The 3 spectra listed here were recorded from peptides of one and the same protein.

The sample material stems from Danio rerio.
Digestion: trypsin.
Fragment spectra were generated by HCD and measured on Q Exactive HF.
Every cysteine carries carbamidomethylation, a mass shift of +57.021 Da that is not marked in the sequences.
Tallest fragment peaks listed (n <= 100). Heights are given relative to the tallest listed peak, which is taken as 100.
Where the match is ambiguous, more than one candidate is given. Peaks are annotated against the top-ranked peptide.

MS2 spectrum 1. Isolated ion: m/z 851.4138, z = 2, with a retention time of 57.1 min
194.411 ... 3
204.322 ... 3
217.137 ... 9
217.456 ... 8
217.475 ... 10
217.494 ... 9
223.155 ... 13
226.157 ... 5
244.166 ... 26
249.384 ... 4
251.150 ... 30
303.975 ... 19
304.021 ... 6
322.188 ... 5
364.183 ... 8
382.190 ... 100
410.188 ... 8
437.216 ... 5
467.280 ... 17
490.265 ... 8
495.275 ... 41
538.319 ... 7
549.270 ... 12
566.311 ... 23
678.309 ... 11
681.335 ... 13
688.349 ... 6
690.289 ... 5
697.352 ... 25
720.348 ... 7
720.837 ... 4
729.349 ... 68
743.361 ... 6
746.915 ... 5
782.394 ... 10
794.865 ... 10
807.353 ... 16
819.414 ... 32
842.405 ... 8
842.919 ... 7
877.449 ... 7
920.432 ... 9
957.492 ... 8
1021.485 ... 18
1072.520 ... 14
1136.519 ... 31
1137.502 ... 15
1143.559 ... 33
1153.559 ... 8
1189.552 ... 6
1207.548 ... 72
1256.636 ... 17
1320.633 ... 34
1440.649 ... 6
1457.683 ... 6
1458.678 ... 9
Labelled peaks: 244.166 [y2] | 549.270 [y5] | 678.309 [y6] | 807.353 [y7] | 920.432 [y8] | 1021.485 [y9] | 1136.519 [y10] | 1207.548 [y11] | 1320.633 [y12] | 1457.683 [y13] | 729.349 [y13²⁺] | 794.865 [y14²⁺] | 382.190 [b3] | 495.275 [b4] | 566.311 [b5] | 681.335 [b6] | 782.394 [b7] | 1153.559 [b10] | 1458.678 [b13] | 226.157 [y2-H2O] | 743.361 [y7-CH4SO] | 957.492 [y9-CH4SO] | 1072.520 [y10-CH4SO] | 1143.559 [y11-CH4SO] | 1189.552 [y11-H2O] | 1256.636 [y12-CH4SO] | 697.352 [y13-CH4SO²⁺] | 720.348 [y13-H2O²⁺] | 364.183 [b3-H2O] | 877.449 [b8-H2O] | 1440.649 [b13-H2O] | 720.837 [b13-H2O²⁺] | 217.137 [a2] | 467.280 [a4] | 538.319 [a5] | 819.414 [precursor-CH4SO²⁺] | 842.405 [precursor-H2O²⁺] | 223.155 [internal HL-CO] | 251.150 [internal HL] | 322.188 [internal HLA] | 437.216 [internal HLAD]
Top hit: LMHLADTIEEGTM(ox)PK (prob. 99%)

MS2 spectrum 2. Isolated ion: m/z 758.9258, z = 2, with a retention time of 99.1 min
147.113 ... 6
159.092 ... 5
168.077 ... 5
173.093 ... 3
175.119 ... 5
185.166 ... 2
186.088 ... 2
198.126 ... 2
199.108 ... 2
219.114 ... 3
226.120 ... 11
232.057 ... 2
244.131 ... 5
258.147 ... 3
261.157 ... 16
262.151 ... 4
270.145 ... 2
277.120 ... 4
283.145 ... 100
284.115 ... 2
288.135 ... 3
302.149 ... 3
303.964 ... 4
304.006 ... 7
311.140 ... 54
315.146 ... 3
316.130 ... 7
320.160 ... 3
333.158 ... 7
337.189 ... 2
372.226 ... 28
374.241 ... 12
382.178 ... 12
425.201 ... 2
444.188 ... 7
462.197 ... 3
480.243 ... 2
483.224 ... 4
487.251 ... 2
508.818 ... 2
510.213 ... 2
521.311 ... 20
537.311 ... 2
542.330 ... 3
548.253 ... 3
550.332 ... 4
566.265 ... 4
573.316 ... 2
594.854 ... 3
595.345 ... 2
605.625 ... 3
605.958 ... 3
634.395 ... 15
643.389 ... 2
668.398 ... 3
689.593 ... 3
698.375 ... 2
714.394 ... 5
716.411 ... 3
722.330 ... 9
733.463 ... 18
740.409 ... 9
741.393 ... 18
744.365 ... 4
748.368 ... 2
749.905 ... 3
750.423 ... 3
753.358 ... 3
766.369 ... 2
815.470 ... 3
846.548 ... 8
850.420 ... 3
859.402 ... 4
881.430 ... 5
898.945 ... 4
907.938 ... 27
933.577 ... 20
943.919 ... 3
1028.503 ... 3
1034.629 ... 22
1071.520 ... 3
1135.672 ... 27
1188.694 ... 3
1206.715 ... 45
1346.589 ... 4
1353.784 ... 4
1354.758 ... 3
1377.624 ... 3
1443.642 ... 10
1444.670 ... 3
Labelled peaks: 147.113 [y1] | 261.157 [y2] | 374.241 [y3] | 521.311 [y4] | 634.395 [y5] | 733.463 [y6] | 846.548 [y7] | 933.577 [y8] | 1034.629 [y9] | 1135.672 [y10] | 1206.715 [y11] | 1353.784 [y12] | 311.140 [b2] | 382.178 [b3] | 483.224 [b4] | 244.131 [y2-NH3] | 508.818 [y9-H2O²⁺] | 1188.694 [y11-H2O] | 594.854 [y11-H2O²⁺] | 595.345 [y11-NH3²⁺] | 566.265 [b5-H2O] | 283.145 [a2] | 173.093 [internal AT] | 219.114 [internal FA] | 302.149 [internal FAT-H2O] | 320.160 [internal FAT]
Top hit: YFATTSIVLFLNK (prob. 99%)
Likely co-fragmented peptide: QGFEPPTFTGWFHAWDPQK (3+), giving 186.088 [b2] | 333.158 [b3] | 372.226 [y3] | 462.197 [b4] | 487.251 [y4] | 744.365 [y6] | 881.430 [y7] | 1028.503 [y8]

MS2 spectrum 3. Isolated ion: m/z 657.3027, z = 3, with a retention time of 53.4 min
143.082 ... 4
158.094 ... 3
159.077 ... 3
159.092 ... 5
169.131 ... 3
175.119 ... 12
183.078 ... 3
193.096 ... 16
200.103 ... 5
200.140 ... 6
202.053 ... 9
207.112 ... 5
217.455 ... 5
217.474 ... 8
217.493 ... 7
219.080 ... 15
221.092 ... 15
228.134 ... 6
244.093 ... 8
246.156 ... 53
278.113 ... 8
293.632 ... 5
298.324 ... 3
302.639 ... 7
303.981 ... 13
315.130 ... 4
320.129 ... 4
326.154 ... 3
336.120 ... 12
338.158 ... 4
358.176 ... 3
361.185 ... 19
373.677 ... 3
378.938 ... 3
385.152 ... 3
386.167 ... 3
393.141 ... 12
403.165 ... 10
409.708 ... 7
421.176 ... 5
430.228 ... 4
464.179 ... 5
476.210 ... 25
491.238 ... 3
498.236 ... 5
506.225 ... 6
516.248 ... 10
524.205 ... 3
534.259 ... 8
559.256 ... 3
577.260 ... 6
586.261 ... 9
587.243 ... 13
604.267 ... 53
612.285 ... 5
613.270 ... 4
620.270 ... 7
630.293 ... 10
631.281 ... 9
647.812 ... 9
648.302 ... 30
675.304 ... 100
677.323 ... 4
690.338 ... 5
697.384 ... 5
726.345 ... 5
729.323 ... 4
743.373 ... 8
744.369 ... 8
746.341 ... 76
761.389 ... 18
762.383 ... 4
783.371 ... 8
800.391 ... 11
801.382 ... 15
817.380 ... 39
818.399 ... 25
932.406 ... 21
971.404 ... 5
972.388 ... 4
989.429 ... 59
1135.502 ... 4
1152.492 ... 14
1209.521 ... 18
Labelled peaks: 175.119 [y1] | 246.156 [y2] | 361.185 [y3] | 476.210 [y4] | 604.267 [y5] | 302.639 [y5²⁺] | 675.304 [y6] | 338.158 [y6²⁺] | 746.341 [y7] | 373.677 [y7²⁺] | 817.380 [y8] | 932.406 [y9] | 989.429 [y10] | 1152.492 [y11] | 1209.521 [y12] | 219.080 [b2] | 320.129 [b3] | 421.176 [b4] | 534.259 [b5] | 648.302 [b6] | 761.389 [b7] | 818.399 [b8] | 158.094 [y1-NH3] | 586.261 [y5-H2O] | 587.243 [y5-NH3] | 293.632 [y5-H2O²⁺] | 729.323 [y7-NH3] | 403.165 [b4-H2O] | 516.248 [b5-H2O] | 630.293 [b6-H2O] | 631.281 [b6-NH3] | 697.384 [b7-CH4SO] | 743.373 [b7-H2O] | 744.369 [b7-NH3] | 800.391 [b8-H2O] | 801.382 [b8-NH3] | 1135.502 [b11-H2O] | 143.082 [internal AA] | 193.096 [internal GY-CO] | 200.103 [internal AQ] | 200.140 [internal LN-CO] | 221.092 [internal GY] | 228.134 [internal LN] | 244.093 [internal QD] | 278.113 [internal GYG] | 315.130 [internal AQD] | 336.120 [internal YGD] | 386.167 [internal AAQD] | 393.141 [internal GYGD] | 430.228 [internal TTLN]
Top hit: AM(ox)TTLNIGYGDAAAQDDAR (prob. 99%)

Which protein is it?
Guanine nucleotide-binding protein (G protein), alpha transducing activity polypeptide 1 (gnat1, Q90WX6).

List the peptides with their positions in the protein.
AMTTLNIGYGDAAAQDDAR (83-101), LMHLADTIEEGTMPK (103-117), YFATTSIVLFLNK (254-266).

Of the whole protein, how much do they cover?
47 of its 350 residues (13%).